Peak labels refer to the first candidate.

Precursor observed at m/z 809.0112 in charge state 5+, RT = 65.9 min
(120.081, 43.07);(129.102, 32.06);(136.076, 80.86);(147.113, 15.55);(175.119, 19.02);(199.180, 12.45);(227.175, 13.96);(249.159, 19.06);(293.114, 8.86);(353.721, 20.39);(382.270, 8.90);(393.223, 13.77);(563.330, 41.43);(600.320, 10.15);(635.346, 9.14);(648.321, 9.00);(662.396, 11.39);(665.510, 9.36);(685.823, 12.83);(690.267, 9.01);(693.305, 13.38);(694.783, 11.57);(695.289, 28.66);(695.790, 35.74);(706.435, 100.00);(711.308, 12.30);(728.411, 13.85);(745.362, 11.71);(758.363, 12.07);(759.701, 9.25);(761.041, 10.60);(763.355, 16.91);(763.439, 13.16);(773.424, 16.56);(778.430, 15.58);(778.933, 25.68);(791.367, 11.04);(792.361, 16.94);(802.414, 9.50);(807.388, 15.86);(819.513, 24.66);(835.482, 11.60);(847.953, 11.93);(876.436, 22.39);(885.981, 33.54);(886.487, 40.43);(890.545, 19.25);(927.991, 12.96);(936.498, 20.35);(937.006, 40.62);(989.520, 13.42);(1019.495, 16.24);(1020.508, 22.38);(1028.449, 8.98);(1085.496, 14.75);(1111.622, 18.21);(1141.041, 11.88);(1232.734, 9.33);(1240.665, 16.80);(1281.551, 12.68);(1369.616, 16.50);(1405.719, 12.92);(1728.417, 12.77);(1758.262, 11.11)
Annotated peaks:
- y1 +R, 175.12
- y3 +AF, 393.22
- y5 +GL, 563.33
- y6 +V, 662.40
- y7 +T, 763.44
- y15^2, 778.43
- y17^2 +SQ, 885.98
- y18^2 +T, 936.50
- b6, 763.36
- b7 +L, 876.44
- b8 +L, 989.52
- y18-NH3^2, 927.99
- a2, 249.16
- immonium F, 120.08
- immonium Y, 136.08
- y15^2 M+1, 778.93
- y17^2 M+1, 886.49
- y18^2 M+1, 937.01
Peptide matches:
1. LYKDDQLLDDGKTLGEC[Carbamidomethyl]GFTSQTARPQAPATVGLAFR at M+1, fairly high, 90%
Modifications: carbamidomethylation on C17
Elemental formula: C176H279N49O58S
Calculated mass: 4039.0109 Da
Bonds covered: 11 of 36
Source protein: Elongin-B (ELOB, Q15370)
Protein's organism: Homo sapiens
Stretches of unproven order: L1-Q6, D9-F19, S21-Q22, T23-A30, G33-L34, A35-F36

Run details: The sample derives from Homo sapiens. The proteins underwent trypsin digestion. Fragmentation mode: HCD.